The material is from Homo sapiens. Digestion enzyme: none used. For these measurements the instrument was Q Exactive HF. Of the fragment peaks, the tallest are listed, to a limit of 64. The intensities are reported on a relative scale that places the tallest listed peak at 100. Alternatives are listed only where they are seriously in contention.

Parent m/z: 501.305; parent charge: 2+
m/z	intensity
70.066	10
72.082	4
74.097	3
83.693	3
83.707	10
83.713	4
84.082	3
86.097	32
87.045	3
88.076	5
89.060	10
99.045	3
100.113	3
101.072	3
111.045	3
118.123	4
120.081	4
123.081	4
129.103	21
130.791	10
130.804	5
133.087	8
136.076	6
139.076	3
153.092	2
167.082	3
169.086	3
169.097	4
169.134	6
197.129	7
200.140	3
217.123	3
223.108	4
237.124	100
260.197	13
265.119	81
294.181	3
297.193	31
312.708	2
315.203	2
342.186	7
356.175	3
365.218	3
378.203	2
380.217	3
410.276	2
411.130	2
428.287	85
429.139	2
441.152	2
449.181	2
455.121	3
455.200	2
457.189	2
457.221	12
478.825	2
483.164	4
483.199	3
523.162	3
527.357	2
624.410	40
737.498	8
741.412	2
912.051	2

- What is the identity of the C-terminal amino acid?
  Leucine or isoleucine (L/I).

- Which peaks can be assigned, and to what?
  70.066 -> immonium P, 72.082 -> immonium V, 84.082 -> immonium K-NH3, 86.097 -> immonium L/I, 136.076 -> immonium Y, 169.097 -> internal-PA, 169.134 -> internal-PV-CO, 197.129 -> internal-PV, 200.140 -> internal-AK, 237.124 -> a(2), 260.197 -> y(2), 265.119 -> b(2), 294.181 -> internal-PVP, 297.193 -> internal-PAK, 312.708 -> y(6)²⁺, 365.218 -> internal-PVPA, 378.203 -> b(3), 410.276 -> y(4)-H2O, 428.287 -> y(4), 527.357 -> y(5), 624.410 -> y(6), 737.498 -> y(7)

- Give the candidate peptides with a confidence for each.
  TYIPVPAKI
Match probability: 0.99
Close rivals: n/a

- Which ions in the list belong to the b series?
  b2 and b3.

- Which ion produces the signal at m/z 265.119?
  The peak at m/z 265.119 belongs to b(2), i.e. the first 2 residues (TY), charge 1+.

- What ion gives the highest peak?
  m/z 237.124 is a(2): the first 2 residues (TY), charge 1+, minus CO.

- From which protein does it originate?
  CMP-N-acetylneuraminate-beta-galactosamide-alpha-2,3-sialyltransferase 1 (ST3GAL1, Q11201), residues 229 to 237.